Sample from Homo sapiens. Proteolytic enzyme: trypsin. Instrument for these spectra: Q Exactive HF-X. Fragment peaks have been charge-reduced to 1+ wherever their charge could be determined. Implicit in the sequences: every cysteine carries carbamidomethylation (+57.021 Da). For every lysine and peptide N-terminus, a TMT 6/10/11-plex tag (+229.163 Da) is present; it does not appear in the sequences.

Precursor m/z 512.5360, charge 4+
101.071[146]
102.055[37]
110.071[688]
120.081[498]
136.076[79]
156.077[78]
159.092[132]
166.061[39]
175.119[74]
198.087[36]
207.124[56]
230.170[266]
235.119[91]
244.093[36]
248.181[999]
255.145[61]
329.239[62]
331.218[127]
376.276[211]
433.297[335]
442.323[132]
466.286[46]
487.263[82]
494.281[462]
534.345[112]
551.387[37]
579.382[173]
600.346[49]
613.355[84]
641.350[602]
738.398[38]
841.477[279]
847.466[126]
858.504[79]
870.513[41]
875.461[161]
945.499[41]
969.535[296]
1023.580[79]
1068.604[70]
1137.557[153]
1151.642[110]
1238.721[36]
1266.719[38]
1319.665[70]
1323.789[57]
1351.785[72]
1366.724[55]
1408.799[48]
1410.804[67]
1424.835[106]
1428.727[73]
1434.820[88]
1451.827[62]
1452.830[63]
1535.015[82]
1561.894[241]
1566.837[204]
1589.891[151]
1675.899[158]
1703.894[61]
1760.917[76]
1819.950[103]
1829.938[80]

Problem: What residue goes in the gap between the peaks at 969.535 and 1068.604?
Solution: The observed gap, 99.069, agrees with the residue mass of valine (V), 99.068.

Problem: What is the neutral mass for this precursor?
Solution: Evaluating 4 × (m/z − 1.00728) gives 2046.115 Da.

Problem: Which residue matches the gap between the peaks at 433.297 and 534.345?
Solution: It works out to 101.048, which fits threonine (T) (residue mass 101.048).

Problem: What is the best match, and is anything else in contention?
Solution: VLHFDQVTENTTGK, probability 99%

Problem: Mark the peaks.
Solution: 376.276 (y1), 433.297 (y2), 534.345 (y3), 329.239 (b1), 442.323 (b2), 579.382 (b3), 841.477 (b5), 969.535 (b6), 1068.604 (b7), 1151.642 (b8-18), 551.387 (a3), 101.071 (Q immonium), 102.055 (E immonium), 110.071 (H immonium), 120.081 (F immonium), 230.170 (tag ion)

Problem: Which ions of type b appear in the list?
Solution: b1, b2, b3, b5, b6 and b7.

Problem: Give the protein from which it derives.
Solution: Serpin B3 (SERPINB3, P29508), residues 56 to 69.

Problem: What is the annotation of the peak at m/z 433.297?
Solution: m/z 433.297, ion y2, the last 2 residues (GK), charge 1+.

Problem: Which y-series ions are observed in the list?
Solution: y1, y2 and y3.